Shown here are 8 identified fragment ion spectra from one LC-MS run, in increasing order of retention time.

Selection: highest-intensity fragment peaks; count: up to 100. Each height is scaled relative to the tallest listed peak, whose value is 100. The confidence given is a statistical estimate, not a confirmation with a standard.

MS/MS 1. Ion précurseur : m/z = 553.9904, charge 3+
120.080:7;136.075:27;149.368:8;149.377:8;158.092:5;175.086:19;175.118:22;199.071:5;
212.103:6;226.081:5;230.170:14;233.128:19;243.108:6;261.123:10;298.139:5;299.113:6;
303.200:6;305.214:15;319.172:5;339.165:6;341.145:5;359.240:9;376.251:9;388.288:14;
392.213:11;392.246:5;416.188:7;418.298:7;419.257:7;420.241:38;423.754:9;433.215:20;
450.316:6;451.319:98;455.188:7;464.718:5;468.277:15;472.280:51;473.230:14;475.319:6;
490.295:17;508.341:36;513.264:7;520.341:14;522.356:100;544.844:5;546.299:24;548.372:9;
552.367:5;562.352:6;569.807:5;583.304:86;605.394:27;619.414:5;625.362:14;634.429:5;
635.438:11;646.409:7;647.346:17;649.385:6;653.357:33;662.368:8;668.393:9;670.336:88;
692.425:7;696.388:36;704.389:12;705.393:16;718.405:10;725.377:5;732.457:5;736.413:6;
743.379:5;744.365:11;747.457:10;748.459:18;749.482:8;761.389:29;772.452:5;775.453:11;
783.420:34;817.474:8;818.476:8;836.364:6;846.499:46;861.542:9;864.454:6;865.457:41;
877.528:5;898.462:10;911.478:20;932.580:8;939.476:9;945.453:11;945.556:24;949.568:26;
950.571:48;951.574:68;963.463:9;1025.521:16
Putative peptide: (tmtpro)-YSDLQNLAK(tmtpro)
Match probability: 98%
Next best: -
Formula: C62[13C]14H124N14[15N]4O22 | Bond coverage: 7 of 8 | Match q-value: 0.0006 | Neutral mass: 1658.949 Da
Explained peaks:
  136.08 imm. Y
  305.21 whole tag
  451.32 y(1)
  468.28 b(1)
  522.36 y(2)
  635.44 y(3)
  670.34 b(3)
  732.46 y(4)-NH3
  749.48 y(4)
  783.42 b(4)
  911.48 b(5)
  1025.52 b(6)

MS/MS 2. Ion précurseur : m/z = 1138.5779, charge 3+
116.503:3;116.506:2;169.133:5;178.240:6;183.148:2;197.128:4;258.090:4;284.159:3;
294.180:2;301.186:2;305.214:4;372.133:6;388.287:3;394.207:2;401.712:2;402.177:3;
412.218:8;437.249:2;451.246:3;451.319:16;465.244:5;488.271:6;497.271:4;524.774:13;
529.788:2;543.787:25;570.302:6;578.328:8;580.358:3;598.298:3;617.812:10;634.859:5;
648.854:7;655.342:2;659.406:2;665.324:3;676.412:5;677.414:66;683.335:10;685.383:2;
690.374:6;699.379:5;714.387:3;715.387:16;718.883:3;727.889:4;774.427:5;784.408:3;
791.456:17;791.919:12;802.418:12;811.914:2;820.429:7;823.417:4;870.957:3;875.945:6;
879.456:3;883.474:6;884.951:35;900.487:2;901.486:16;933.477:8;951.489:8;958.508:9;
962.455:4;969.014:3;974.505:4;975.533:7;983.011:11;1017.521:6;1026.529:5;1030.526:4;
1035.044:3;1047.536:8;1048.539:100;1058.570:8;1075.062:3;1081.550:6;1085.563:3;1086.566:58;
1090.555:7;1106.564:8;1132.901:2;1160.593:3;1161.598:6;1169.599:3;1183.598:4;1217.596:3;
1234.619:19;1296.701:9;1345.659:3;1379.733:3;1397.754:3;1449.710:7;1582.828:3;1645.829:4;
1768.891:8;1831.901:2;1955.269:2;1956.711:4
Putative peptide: (tmtpro)-C(cam)LHSVGQPLTGQGEPVSQWPC(cam)NPEK(tmtpro)
Match probability: 99%
Next best: -
Formula: C136[13C]14H235N37[15N]4O45S2 | Bond coverage: 23 of 24 | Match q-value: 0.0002 | Neutral mass: 3412.712 Da
Explained peaks:
  169.13 PV-CO internal
  197.13 PV internal
  258.09 PC(cam) internal
  284.16 PVS internal
  305.21 whole tag
  372.13 PC(cam)N internal
  401.71 b(4)^2
  402.18 SQW internal
  412.22 PVSQ internal
  437.25 a(1)
  451.25 b(5)^2
  451.32 y(1)
  465.24 b(1)
  497.27 PLTGQ internal
  524.77 y(6)^2
  543.79 b(7)^2
  578.33 b(2)
  580.36 y(2)
  598.30 PVSQW internal
  617.81 y(7)^2
  648.85 b(9)^2
  659.41 y(3)-H2O
  677.41 y(3)
  690.37 b(10)-H2O^2
  699.38 b(10)^2
  715.39 b(3)
  718.88 b(11)-H2O^2
  727.89 b(11)^2
  774.43 y(4)-NH3
  784.41 b(4)-H2O
  791.46 y(4)
  791.92 b(12)^2
  802.42 b(4)
  811.91 b(13)-NH3^2
  820.43 b(13)^2
  823.42 y(11)^2
  875.95 b(14)-H2O^2
  883.47 b(5)-H2O
  884.95 b(14)^2
  901.49 b(5)
  933.48 b(15)^2
  951.49 y(5)
  958.51 b(6)
  974.51 b(16)-NH3^2
  983.01 b(16)^2
  1017.52 b(17)-H2O^2
  1026.53 b(17)^2
  1030.53 y(6)-H2O
  1048.54 y(6)
  1058.57 a(7)
  1081.55 b(18)-H2O^2
  1086.57 b(7)
  1090.56 b(18)^2
  1132.90 precursor-NH3^3
  1217.60 y(7)-NH3
  1234.62 y(7)
  1296.70 b(9)
  1345.66 y(8)-NH3
  1379.73 b(10)-H2O
  1397.75 b(10)
  1449.71 y(9)
  1582.83 b(12)
  1645.83 y(11)
  1768.89 b(14)
  1831.90 y(13)

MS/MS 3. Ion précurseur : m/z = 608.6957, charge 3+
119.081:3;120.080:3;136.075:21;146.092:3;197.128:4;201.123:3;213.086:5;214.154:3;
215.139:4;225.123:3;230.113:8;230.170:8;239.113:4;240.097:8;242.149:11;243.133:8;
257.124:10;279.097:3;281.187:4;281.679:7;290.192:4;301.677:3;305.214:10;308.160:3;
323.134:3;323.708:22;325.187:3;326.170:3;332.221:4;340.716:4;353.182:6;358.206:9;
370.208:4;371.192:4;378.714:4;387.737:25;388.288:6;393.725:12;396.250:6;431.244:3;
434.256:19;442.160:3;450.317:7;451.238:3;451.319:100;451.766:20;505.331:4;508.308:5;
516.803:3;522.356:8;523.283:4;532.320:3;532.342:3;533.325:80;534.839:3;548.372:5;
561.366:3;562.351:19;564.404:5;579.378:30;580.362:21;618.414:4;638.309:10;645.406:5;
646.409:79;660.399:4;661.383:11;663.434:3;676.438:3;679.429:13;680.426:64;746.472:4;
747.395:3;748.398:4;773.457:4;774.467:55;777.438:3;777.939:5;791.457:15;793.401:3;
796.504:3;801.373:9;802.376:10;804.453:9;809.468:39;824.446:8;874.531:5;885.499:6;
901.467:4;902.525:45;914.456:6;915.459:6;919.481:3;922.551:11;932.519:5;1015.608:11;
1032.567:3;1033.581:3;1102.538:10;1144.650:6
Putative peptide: (tmtpro)-EVLQQLETQK(tmtpro)
Match probability: 99%
Next best: -
Formula: C68[13C]14H140N16[15N]4O25 | Bond coverage: 9 of 9 | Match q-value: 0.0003 | Neutral mass: 1823.065 Da
Explained peaks:
  214.15 LQ-CO internal
  215.14 LE-CO internal
  225.12 LE-H2O internal
  230.11 TQ internal
  242.15 LQ internal
  243.13 LE internal
  257.12 QQ internal
  281.68 y(2)-NH3^2
  290.19 y(2)^2
  305.21 whole tag
  340.72 y(3)^2
  353.18 QLE-H2O internal
  370.21 LQQ internal
  371.19 QLE internal
  434.26 b(1)
  451.32 y(1)
  505.33 a(2)
  516.80 y(6)-H2O^2
  533.33 b(2)
  561.37 y(2)-H2O
  562.35 y(2)-NH3
  579.38 y(2)
  618.41 a(3)
  646.41 b(3)
  680.43 y(3)
  746.47 a(4)
  774.47 b(4)
  791.46 y(4)-H2O
  809.47 y(4)
  874.53 a(5)
  885.50 b(5)-NH3
  902.53 b(5)
  922.55 y(5)
  1015.61 b(6)
  1033.58 y(6)-NH3
  1144.65 b(7)

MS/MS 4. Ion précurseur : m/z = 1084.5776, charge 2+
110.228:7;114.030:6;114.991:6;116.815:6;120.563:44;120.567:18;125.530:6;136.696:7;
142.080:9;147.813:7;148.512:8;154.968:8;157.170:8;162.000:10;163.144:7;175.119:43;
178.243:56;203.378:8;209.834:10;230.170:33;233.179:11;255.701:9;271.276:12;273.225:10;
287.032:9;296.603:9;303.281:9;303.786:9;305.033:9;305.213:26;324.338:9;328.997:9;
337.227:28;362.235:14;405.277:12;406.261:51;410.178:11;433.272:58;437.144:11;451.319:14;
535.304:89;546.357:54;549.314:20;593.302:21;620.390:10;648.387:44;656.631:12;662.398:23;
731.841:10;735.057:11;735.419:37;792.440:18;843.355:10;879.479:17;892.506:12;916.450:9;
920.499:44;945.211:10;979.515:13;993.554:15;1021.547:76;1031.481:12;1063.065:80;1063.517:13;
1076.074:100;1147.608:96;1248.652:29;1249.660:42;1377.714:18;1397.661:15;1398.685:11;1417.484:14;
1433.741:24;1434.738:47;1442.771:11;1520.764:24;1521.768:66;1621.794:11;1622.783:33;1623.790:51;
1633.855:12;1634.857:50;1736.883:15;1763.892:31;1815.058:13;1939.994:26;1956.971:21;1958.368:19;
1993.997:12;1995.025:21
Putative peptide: (tmtpro)-TELSGQTPATSELNFLR
Match probability: 99%
Next best: -
Formula: C88[13C]7H155N23[15N]2O32 | Bond coverage: 12 of 16 | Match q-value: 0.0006 | Neutral mass: 2167.141 Da
Explained peaks:
  175.12 y(1)
  305.21 whole tag
  406.26 b(1)
  535.30 b(2)
  549.31 y(4)
  620.39 a(3)
  648.39 b(3)
  662.40 y(5)
  735.42 b(4)
  792.44 b(5)
  892.51 a(6)
  920.50 b(6)
  979.52 y(8)
  993.55 a(7)
  1021.55 b(7)
  1147.61 y(10)
  1248.65 y(11)
  1249.66 y(11) M+1
  1377.71 b(11)
  1433.74 y(13)
  1520.76 y(14)
  1633.86 y(15)

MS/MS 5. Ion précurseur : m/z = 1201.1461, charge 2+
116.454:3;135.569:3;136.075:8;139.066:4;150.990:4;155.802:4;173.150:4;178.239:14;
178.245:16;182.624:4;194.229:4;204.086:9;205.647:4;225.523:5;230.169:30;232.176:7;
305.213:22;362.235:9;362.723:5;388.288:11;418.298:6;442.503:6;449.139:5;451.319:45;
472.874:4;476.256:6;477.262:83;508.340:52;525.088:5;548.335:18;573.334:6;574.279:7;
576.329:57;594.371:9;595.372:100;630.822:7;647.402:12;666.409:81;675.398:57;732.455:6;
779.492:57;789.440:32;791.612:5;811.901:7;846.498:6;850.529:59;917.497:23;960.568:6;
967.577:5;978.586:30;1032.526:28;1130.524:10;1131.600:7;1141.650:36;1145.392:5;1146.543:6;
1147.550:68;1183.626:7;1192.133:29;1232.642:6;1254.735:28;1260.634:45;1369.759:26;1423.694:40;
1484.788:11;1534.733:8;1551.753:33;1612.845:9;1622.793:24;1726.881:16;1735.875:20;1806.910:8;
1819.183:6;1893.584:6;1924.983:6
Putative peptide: (tmtpro)-GDVVNQDDLYQALASGK(tmtpro)
Match probability: 99%
Next best: -
Formula: C92[13C]14H171N23[15N]4O35 | Bond coverage: 16 of 16 | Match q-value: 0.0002 | Neutral mass: 2400.278 Da
Explained peaks:
  136.08 imm. Y
  305.21 whole tag
  362.24 b(1)
  451.32 y(1)
  477.26 b(2)
  508.34 y(2)
  548.34 a(3)
  576.33 b(3)
  595.37 y(3)
  647.40 a(4)
  666.41 y(4)
  675.40 b(4)
  779.49 y(5)
  789.44 b(5)
  850.53 y(6)
  917.50 b(6)
  960.57 y(7)-H2O
  978.59 y(7)
  1032.53 b(7)
  1130.52 b(8)-NH3
  1141.65 y(8)
  1147.55 b(8)
  1192.13 precursor-H2O^2
  1232.64 a(9)
  1254.74 y(9)
  1260.63 b(9)
  1369.76 y(10)
  1423.69 b(10)
  1484.79 y(11)
  1534.73 b(11)-NH3
  1551.75 b(11)
  1612.85 y(12)
  1622.79 b(12)
  1726.88 y(13)
  1735.88 b(13)
  1806.91 b(14)

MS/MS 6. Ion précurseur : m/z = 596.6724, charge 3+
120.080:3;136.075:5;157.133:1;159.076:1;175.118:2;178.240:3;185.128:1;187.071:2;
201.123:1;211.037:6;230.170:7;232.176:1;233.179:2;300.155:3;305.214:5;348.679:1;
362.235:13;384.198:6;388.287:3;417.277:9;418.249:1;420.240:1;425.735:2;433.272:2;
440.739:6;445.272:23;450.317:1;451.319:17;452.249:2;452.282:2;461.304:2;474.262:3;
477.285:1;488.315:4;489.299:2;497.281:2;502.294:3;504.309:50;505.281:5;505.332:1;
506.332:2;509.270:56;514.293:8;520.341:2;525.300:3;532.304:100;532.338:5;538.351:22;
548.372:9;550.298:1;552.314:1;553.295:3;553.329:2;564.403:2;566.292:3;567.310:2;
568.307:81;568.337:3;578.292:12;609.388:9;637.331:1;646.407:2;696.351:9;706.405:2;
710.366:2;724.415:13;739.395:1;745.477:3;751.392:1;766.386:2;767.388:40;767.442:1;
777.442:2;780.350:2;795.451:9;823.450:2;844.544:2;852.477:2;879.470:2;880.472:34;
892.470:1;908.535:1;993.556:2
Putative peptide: (tmtpro)-DFEALLADASK(tmtpro)
Match probability: 99%
Next best: -
Formula: C68[13C]14H132N14[15N]4O25 | Bond coverage: 10 of 10 | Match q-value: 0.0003 | Neutral mass: 1786.995 Da
Explained peaks:
  120.08 imm. F
  300.16 LAD internal
  305.21 whole tag
  420.24 b(1)
  451.32 y(1)
  520.34 y(2)-H2O
  538.35 y(2)
  567.31 b(2)
  609.39 y(3)
  696.35 b(3)
  706.41 y(4)-H2O
  724.42 y(4)
  739.40 a(4)
  767.39 b(4)
  777.44 y(5)-H2O
  795.45 y(5)
  852.48 a(5)
  880.47 b(5)
  908.54 y(6)
  993.56 b(6)

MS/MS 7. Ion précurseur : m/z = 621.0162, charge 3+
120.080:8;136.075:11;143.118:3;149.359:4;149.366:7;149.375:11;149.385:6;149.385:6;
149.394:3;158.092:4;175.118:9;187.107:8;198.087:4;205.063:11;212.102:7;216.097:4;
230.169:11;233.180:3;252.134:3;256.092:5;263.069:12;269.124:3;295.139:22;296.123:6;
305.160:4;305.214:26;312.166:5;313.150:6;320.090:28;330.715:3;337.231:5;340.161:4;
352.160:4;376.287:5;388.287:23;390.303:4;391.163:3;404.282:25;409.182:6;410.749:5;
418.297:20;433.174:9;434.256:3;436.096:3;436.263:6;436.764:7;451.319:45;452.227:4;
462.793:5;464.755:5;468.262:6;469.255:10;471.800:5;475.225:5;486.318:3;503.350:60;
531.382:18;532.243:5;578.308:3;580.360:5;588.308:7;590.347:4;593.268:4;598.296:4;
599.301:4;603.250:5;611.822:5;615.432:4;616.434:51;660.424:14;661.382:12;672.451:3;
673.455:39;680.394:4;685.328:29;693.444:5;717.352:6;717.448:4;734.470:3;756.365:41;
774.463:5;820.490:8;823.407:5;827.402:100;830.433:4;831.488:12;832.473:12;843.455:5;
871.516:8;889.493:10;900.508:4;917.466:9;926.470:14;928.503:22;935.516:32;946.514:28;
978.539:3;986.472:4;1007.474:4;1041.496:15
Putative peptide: (tmtpro)-LDGALGLSLEIGENR
Match probability: 90%
Next best: -
Formula: C74[13C]7H138N20[15N]2O27 | Bond coverage: 11 of 14 | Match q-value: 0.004 | Neutral mass: 1860.027 Da
Explained peaks:
  158.09 y(1)-NH3
  175.12 y(1)
  305.21 whole tag
  390.30 a(1)
  418.30 b(1)
  475.23 y(4)
  588.31 y(5)
  590.35 b(3)
  661.38 b(4)
  717.35 y(6)
  774.46 b(5)
  830.43 y(7)
  831.49 b(6)
  917.47 y(8)

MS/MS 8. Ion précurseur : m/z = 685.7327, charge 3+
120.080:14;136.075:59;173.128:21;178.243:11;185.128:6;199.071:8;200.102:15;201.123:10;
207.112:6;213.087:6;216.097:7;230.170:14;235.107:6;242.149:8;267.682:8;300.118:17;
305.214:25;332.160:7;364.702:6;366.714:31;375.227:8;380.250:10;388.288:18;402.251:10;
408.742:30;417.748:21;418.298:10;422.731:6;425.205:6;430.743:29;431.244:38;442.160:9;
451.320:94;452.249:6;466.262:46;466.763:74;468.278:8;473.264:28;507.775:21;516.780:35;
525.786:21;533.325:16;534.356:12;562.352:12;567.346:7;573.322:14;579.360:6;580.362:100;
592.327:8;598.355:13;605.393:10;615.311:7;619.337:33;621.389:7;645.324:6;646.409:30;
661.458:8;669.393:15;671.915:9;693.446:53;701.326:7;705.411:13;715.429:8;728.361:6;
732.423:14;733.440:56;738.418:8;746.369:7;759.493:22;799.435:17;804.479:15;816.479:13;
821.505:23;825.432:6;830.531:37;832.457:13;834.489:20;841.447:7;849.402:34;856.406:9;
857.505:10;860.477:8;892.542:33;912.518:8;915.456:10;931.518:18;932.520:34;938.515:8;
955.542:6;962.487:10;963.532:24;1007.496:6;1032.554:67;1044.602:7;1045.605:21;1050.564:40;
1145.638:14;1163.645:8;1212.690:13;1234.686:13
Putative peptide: (tmtpro)-IDSLTESIAQLEK(tmtpro)
Match probability: 98%
Next best: -
Formula: C78[13C]14H157N17[15N]4O30 | Bond coverage: 11 of 12 | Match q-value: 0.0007 | Neutral mass: 2054.176 Da
Explained peaks:
  305.21 whole tag
  402.25 y(4)-H2O^2
  418.30 b(1)
  451.32 y(1)
  533.33 b(2)
  562.35 y(2)-H2O
  580.36 y(2)
  693.45 y(3)
  715.43 b(4)-H2O
  733.44 b(4)
  804.48 y(4)-NH3
  816.48 b(5)-H2O
  821.51 y(4)
  834.49 b(5)
  892.54 y(5)
  963.53 b(6)
  1032.55 b(7)-H2O
  1050.56 b(7)
  1145.64 b(8)-H2O
  1163.65 b(8)
  1234.69 b(9)

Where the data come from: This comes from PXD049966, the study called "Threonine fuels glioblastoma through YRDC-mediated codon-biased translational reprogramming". Sample organism: Homo sapiens. The proteins had been digested by trypsin. The measurements used Orbitrap Fusion Lumos as the mass spectrometer and HCD for fragmentation.